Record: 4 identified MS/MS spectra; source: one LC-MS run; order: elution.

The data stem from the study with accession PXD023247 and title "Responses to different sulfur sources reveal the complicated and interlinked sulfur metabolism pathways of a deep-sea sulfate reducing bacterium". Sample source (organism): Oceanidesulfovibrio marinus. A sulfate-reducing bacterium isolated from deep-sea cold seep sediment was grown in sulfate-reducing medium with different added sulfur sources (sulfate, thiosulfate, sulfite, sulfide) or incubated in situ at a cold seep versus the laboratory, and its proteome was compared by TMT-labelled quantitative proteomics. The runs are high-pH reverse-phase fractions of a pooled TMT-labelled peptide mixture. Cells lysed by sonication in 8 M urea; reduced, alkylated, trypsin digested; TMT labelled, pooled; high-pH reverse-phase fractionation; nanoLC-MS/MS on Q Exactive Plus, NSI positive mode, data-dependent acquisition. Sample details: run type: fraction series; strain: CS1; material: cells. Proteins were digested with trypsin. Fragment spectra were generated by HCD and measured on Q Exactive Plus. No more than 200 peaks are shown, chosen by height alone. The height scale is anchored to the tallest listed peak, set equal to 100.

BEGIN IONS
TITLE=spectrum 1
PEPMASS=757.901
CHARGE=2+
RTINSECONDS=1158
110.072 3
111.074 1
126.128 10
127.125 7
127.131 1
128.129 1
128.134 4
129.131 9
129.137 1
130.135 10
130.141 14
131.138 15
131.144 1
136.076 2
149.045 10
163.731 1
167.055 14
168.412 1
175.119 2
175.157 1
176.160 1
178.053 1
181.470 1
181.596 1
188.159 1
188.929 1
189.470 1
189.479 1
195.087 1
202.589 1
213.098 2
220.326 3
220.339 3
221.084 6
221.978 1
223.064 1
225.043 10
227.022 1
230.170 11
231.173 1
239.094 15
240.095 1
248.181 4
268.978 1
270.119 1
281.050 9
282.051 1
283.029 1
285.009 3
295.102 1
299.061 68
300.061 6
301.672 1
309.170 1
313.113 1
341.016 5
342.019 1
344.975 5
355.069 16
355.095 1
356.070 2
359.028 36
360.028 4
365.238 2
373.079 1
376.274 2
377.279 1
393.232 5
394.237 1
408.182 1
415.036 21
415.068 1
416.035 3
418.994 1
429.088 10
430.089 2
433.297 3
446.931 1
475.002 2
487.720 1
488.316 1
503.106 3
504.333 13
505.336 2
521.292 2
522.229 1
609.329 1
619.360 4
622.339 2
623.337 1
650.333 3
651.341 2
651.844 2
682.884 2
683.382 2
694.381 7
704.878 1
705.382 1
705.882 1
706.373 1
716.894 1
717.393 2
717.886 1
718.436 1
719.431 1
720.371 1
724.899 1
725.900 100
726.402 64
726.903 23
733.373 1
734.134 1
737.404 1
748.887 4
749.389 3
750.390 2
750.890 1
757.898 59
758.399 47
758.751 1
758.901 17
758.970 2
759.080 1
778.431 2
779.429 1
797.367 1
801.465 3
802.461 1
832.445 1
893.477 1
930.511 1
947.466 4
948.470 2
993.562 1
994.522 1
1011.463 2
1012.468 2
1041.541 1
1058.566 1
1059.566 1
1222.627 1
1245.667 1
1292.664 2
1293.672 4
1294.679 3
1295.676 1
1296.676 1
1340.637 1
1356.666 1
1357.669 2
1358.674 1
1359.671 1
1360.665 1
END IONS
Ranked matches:
1) [TMT6plex]-YQEM[Oxidation]VDAGK[TMT6plex] [fairly confident, 90%]
Elemental formula: C60[13C]8H109N13[15N]2O21S; Calculated monoisotopic mass: 1513.7852 Da; Share of listed intensity explained: 57%; Backbone bonds with an ion: 8 of 8
Interpreted peaks: 126.128 is reporter ion, 127.125 is reporter ion, 127.131 is reporter ion, 128.129 is reporter ion, 128.134 is reporter ion, 129.131 is reporter ion, 129.137 is reporter ion, 130.135 is reporter ion, 130.141 is reporter ion, 131.138 is reporter ion, 131.144 is reporter ion, 136.076 is imm. Y, 230.170 is tag ion, 231.173 is tag ion isotope, 301.672 is y4-NH3++, 365.238 is a1, 376.274 is y1, 377.279 is y1 isotope, 393.232 is b1, 394.237 is b1 isotope, 433.297 is y2, 504.333 is y3, 505.336 is y3 isotope, 521.292 is b2, 619.360 is y4, 622.339 is a3, 623.337 is a3 isotope, 650.333 is b3, 651.341 is b3 isotope, 725.900 is precursor-CH4SO++, 726.402 is precursor-CH4SO++ isotope, 726.903 is precursor-CH4SO++ 2nd isotope, 733.373 is b4-CH4SO, 748.887 is precursor-H2O++, 749.389 is precursor-H2O++ isotope, 757.898 is precursor++, 758.399 is precursor++ isotope, 758.901 is precursor++ 2nd isotope, 797.367 is b4, 801.465 is y6-CH4SO, 802.461 is y6-CH4SO isotope, 930.511 is y7-CH4SO, 947.466 is b6-CH4SO, 948.470 is b6-CH4SO isotope, 1011.463 is b6, 1012.468 is b6 isotope, 1058.566 is y8-CH4SO, 1059.566 is y8-CH4SO isotope

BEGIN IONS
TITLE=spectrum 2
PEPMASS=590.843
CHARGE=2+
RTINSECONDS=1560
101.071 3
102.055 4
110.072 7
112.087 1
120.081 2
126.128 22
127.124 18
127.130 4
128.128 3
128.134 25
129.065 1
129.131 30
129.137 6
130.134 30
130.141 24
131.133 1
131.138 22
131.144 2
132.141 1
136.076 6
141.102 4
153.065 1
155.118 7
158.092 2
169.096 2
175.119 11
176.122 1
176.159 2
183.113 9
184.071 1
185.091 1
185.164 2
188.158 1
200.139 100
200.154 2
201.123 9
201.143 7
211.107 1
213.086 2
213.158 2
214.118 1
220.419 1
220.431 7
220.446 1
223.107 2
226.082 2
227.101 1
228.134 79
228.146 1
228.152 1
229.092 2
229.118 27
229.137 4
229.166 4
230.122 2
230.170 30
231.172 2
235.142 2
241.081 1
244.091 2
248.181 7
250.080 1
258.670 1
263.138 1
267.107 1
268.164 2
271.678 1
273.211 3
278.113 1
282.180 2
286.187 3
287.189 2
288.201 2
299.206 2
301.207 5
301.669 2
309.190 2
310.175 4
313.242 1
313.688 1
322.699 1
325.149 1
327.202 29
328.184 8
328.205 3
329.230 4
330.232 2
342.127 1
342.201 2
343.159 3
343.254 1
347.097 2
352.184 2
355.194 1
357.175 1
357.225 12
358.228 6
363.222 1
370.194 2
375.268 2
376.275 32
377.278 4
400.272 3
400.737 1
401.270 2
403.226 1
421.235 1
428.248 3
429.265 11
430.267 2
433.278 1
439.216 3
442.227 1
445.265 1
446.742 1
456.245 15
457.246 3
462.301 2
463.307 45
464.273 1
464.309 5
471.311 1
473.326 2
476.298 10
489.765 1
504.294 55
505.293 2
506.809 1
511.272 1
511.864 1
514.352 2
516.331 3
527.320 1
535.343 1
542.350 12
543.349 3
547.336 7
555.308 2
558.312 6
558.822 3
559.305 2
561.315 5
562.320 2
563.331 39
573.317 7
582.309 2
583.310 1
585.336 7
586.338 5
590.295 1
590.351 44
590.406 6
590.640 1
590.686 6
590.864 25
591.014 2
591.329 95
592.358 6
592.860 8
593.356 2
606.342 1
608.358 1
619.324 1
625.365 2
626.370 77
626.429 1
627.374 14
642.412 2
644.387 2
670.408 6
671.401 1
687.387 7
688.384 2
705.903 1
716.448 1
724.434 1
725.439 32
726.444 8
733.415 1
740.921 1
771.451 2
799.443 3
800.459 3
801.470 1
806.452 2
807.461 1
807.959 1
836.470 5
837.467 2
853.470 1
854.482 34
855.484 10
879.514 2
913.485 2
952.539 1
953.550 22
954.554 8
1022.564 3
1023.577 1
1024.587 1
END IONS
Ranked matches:
1) NIVEVYSK[TMT6plex] [confident, 99%]
Elemental formula: C51[13C]4H90N11[15N]O16; Calculated monoisotopic mass: 1179.6702 Da; Share of listed intensity explained: 57%; Backbone bonds with an ion: 6 of 7; Protein match: Dissimilatory-type sulfite reductase subunit beta (dsrB, A0A6P1ZKV4)
Interpreted peaks: 102.055 is imm. E, 126.128 is reporter ion, 127.124 is reporter ion, 127.130 is reporter ion, 128.128 is reporter ion, 128.134 is reporter ion, 129.131 is reporter ion, 129.137 is reporter ion, 130.134 is reporter ion, 130.141 is reporter ion, 131.133 is reporter ion, 131.138 is reporter ion, 131.144 is reporter ion, 132.141 is reporter ion isotope, 136.076 is imm. Y, 185.164 is int IV-CO, 200.139 is a2, 201.123 is int VE-CO, 201.143 is a2 isotope, 211.107 is b2-NH3, 213.158 is int IV, 228.134 is b2, 229.118 is int VE, 230.122 is int VE isotope, 230.170 is tag ion, 231.172 is tag ion isotope, 235.142 is int VY-CO, 263.138 is int VY, 299.206 is a3, 309.190 is b3-H2O, 310.175 is b3-NH3, 327.202 is b3, 328.184 is int VEV, 328.205 is b3 isotope, 342.201 is int IVE, 363.222 is y4++, 376.275 is y1, 377.278 is y1 isotope, 428.248 is a4, 439.216 is b4-NH3, 456.245 is b4, 457.246 is b4 isotope, 463.307 is y2, 464.309 is y2 isotope, 527.320 is a5, 555.308 is b5, 608.358 is y3-H2O, 626.370 is y3, 627.374 is y3 isotope, 725.439 is y4, 726.444 is y4 isotope, 836.470 is y5-H2O, 837.467 is y5-H2O isotope, 854.482 is y5, 855.484 is y5 isotope, 953.550 is y6, 954.554 is y6 isotope

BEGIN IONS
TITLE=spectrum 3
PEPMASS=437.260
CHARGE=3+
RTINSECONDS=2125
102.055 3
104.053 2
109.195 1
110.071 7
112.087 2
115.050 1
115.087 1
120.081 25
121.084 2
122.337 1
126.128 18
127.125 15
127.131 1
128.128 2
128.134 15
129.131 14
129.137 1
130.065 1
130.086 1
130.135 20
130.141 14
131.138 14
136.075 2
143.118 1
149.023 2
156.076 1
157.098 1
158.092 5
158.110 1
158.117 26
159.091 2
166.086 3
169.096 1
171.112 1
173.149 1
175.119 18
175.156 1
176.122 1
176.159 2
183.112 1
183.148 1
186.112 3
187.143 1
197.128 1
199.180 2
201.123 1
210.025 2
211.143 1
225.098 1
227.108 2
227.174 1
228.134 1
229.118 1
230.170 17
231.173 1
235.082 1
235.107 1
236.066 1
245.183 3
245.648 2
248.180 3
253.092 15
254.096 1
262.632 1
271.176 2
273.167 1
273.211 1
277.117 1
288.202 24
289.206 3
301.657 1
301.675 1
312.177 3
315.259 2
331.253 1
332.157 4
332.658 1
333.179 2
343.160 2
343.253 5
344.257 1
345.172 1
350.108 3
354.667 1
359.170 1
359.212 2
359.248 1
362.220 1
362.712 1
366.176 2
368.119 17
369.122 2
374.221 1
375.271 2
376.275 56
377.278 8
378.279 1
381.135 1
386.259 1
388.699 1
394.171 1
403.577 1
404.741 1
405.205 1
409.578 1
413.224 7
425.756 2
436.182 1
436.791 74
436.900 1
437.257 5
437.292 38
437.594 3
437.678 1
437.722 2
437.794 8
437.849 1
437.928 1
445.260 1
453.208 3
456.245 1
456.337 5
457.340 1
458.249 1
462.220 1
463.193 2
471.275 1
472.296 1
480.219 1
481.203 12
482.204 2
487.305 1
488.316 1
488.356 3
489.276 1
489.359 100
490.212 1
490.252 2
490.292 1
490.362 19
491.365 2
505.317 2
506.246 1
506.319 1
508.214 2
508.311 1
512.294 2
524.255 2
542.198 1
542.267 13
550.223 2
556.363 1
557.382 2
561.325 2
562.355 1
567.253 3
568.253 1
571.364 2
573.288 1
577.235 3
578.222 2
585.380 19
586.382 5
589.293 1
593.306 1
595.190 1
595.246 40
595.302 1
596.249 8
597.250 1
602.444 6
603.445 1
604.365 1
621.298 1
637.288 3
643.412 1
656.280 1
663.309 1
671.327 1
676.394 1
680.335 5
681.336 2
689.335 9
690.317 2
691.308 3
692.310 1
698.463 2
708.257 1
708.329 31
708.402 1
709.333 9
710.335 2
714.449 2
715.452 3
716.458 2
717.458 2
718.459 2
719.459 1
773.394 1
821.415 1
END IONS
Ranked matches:
1) DHDINLILK[TMT6plex] [confident, 99%]
Elemental formula: C56[13C]4H101N14[15N]O17; Calculated monoisotopic mass: 1308.7604 Da; Share of listed intensity explained: 52%; Backbone bonds with an ion: 7 of 8
Interpreted peaks: 110.071 is imm. H, 126.128 is reporter ion, 127.125 is reporter ion, 127.131 is reporter ion, 128.128 is reporter ion, 128.134 is reporter ion, 129.131 is reporter ion, 129.137 is reporter ion, 130.135 is reporter ion, 130.141 is reporter ion, 131.138 is reporter ion, 199.180 is int LI-CO, 201.123 is int DI-CO, 225.098 is a2, 227.174 is int LI, 228.134 is int IN, 229.118 is int DI, 230.170 is tag ion, 231.173 is tag ion isotope, 235.082 is b2-H2O, 245.183 is y2++, 253.092 is b2, 254.096 is b2 isotope, 343.160 is int DIN, 350.108 is b3-H2O, 354.667 is b6++, 359.248 is y1-NH3, 366.176 is int HDI, 368.119 is b3, 369.122 is b3 isotope, 376.275 is y1, 377.278 is y1 isotope, 378.279 is y1 2nd isotope, 437.257 is precursor+++, 437.594 is precursor+++ isotope, 453.208 is a4, 456.245 is int DINL, 463.193 is b4-H2O, 480.219 is int HDIN, 481.203 is b4, 482.204 is b4 isotope, 489.359 is y2, 567.253 is a5, 568.253 is a5 isotope, 577.235 is b5-H2O, 578.222 is b5-NH3, 595.246 is b5, 596.249 is b5 isotope, 597.250 is b5 2nd isotope, 602.444 is y3, 603.445 is y3 isotope, 680.335 is a6, 681.336 is a6 isotope, 690.317 is b6-H2O, 691.308 is b6-NH3, 692.310 is b6-NH3 isotope, 708.329 is b6, 709.333 is b6 isotope, 710.335 is b6 2nd isotope, 821.415 is b7

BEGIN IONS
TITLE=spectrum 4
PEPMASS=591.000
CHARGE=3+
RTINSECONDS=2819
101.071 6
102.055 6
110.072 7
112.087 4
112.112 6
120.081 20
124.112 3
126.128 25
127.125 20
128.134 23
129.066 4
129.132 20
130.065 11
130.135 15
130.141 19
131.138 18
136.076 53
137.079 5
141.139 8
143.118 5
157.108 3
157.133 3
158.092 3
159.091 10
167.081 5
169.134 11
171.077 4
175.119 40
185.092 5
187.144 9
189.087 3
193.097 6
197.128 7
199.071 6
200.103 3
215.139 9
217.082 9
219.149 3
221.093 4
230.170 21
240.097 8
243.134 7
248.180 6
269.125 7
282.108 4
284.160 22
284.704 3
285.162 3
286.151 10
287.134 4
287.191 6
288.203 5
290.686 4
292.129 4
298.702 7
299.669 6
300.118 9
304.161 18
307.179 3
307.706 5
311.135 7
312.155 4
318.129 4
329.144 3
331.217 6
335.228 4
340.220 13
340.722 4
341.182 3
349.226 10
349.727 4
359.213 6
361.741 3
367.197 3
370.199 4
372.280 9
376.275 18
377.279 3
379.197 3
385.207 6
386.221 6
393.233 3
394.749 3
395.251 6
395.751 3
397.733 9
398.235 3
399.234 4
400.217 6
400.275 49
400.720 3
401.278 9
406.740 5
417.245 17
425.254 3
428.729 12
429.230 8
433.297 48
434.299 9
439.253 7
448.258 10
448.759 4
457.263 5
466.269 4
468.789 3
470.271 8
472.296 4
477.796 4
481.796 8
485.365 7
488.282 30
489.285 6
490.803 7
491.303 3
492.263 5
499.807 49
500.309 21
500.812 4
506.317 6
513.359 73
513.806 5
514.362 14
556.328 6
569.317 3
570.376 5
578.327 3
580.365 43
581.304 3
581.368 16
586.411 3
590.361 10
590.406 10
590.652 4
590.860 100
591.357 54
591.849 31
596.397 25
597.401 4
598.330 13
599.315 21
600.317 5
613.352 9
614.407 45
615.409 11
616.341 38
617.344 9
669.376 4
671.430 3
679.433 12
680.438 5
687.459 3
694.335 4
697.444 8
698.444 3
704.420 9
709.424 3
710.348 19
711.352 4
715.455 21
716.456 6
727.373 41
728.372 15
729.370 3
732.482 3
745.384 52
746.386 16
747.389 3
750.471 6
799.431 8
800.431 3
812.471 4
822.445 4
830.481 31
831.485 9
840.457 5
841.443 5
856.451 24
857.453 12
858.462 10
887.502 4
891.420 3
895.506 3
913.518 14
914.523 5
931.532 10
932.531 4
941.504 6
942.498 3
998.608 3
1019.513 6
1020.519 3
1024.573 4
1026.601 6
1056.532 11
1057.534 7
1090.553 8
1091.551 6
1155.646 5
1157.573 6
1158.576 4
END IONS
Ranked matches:
1) [TMT6plex]-TPQGWGYAVFGK[TMT6plex] with an M+2 precursor [confident, 99%]
Elemental formula: C79[13C]8H127N17[15N]2O20; Calculated monoisotopic mass: 1767.9714 Da; Share of listed intensity explained: 28%; Backbone bonds with an ion: 10 of 11; Protein match: Peptidyl-prolyl cis-trans isomerase (DQK91_13700, A0A6P1ZFC3)
Interpreted peaks: 101.071 is imm. Q, 120.081 is imm. F, 126.128 is reporter ion, 127.125 is reporter ion, 128.134 is reporter ion, 129.132 is reporter ion, 130.135 is reporter ion, 130.141 is reporter ion, 131.138 is reporter ion, 136.076 is imm. Y, 137.079 is imm. Y isotope, 159.091 is imm. W, 230.170 is tag ion, 290.686 is y3++, 292.129 is int GYA, 331.217 is b1, 340.220 is y4++, 340.722 is y4++ isotope, 376.275 is y1, 377.279 is y1 isotope, 400.275 is a2, 401.278 is a2 isotope, 433.297 is y2, 434.299 is y2 isotope, 556.328 is b3, 580.365 is y3, 581.368 is y3 isotope, 613.352 is b4, 679.433 is y4, 680.438 is y4 isotope, 750.471 is y5, 799.431 is b5, 800.431 is b5 isotope, 856.451 is b6, 857.453 is b6 isotope, 858.462 is b6 2nd isotope, 1019.513 is b7, 1020.519 is b7 isotope, 1090.553 is b8, 1091.551 is b8 isotope